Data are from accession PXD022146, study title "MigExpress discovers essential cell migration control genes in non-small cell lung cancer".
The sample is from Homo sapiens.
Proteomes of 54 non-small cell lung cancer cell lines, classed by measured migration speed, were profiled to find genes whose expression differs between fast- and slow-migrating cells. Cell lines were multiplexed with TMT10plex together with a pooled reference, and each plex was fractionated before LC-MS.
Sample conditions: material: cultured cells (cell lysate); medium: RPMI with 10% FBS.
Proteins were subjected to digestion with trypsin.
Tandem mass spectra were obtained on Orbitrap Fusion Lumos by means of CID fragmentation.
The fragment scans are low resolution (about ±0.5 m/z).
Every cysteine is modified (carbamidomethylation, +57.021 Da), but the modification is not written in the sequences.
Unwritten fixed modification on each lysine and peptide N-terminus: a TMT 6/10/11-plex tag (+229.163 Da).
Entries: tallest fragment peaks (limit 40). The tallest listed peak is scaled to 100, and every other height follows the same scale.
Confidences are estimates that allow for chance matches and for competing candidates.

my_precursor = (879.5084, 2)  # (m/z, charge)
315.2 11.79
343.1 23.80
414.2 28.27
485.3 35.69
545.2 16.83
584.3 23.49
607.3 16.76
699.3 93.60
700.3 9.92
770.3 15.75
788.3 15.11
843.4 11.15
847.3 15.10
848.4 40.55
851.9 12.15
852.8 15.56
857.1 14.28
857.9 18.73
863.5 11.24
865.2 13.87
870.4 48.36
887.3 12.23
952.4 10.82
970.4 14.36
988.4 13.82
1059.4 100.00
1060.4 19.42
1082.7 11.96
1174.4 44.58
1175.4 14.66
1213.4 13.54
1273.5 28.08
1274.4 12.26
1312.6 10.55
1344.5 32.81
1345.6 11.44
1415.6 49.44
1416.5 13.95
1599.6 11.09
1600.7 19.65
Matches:
  LAAVDATVNQ(deam)VLASR, strong
  LAAVDATVN(deam)QVLASR, very weak
Too few site-determining ions to place the modification firmly.
Modifications: deamidation on Q10; Theoretical neutral mass: 1756.9886 Da; Cleavages seen: 10 of 14; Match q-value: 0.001; Species: Homo sapiens; Observed mass: 1757.002 Da; Residues the ladder does not order: N9-Q10, L12-R15
Explained peaks for the leading candidate: y5 (545.2), y7 +NQ(deam) (788.3), y8 +V (887.3), y9 +T (988.4), y10 +A (1059.4), y11 +D (1174.4), y12 +V (1273.5), y13 +A (1344.5), y14 +A (1415.6), b1 +L (343.1), b2 +A (414.2), b3 +A (485.3), b4 +V (584.3), b5 +D (699.3), b6 +A (770.3), b10 (1213.4), b11 +V (1312.6), b8-H2O (952.4), a1 (315.2), a7 (843.4), b8 or y9-H2O (970.4), precursor-H2O^2+ (870.4), b5 isotope (700.3), y10 isotope (1060.4), y11 isotope (1175.4), y12 isotope (1274.4), y13 isotope (1345.6), y14 isotope (1416.5)